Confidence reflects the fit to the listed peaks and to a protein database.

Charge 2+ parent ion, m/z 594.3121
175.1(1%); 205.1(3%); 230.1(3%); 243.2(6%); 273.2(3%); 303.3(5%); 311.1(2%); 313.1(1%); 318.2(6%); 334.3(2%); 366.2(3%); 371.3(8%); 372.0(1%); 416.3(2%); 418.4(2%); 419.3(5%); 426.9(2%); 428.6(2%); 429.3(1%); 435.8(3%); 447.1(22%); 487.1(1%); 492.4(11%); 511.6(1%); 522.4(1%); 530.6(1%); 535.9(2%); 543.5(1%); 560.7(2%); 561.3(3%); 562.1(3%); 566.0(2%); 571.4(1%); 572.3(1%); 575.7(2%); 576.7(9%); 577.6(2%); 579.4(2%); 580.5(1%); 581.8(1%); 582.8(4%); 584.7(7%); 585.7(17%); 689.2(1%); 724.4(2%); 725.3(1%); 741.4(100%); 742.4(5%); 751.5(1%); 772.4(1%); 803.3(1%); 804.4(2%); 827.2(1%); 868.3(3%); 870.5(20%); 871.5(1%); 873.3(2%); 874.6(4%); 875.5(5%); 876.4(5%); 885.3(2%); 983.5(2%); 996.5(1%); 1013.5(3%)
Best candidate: GFLEPNNIQR [secure]
Calculated mass: 1186.6095 Da
Error: +0.1 ppm
Bond coverage: 5 of 9
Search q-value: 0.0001
Order taken from the database: G1-F2, P5-I8
Ions assigned: 205.1 (b2), 303.3 (y2), 318.2 (b3), 371.3 (y6^2+), 419.3 (a4), 435.8 (y7^2+), 447.1 (b4), 492.4 (y8^2+), 585.7 (prec-18^2+), 741.4 (y6), 742.4 (y6 iso1), 868.3 (b8-17), 870.5 (y7), 871.5 (y7 iso1), 1013.5 (b9)

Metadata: The study's record names Bathymodiolus thermophilus and Bathymodiolus azoricus. Conditions of this sample: material: gill tissue. The digest was prepared with trypsin. Fragment m/z values are accurate only to about 0.5.